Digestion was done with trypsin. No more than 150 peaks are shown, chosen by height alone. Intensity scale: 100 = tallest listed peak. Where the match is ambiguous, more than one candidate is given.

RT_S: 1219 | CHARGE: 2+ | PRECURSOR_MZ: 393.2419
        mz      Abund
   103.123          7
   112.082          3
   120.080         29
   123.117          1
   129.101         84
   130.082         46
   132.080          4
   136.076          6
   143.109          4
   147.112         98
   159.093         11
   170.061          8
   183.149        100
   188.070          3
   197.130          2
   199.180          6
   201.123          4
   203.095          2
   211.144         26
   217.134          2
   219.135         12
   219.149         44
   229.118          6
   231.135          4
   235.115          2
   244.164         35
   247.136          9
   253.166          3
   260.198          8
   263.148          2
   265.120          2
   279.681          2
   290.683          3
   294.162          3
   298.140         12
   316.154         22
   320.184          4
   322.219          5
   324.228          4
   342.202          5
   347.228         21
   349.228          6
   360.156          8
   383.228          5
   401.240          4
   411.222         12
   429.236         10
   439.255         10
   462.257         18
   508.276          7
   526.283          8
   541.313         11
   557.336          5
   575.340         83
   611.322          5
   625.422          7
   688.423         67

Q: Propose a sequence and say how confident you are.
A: PILDSIK (probable, 95%)

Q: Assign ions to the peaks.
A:
- a2, 183.149
- y1, 147.112
- y1-H2O, 129.101
- y5, 575.340
- y6, 688.423
- b2, 211.144
- y3, 347.228
- y4, 462.257
- internal-ILDS, 429.236
- b4, 439.255
- y2, 260.198
- b5, 526.283
- b5-H2O, 508.276
- internal-LD, 229.118
- internal-ILD, 342.202
- b3, 324.228
- internal-SI, 201.123

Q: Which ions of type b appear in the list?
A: b2, b3, b4 and b5.

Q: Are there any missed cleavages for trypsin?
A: None.

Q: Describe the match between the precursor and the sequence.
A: Taking 393.2420 as the calculated m/z, the error equals -0.3 ppm.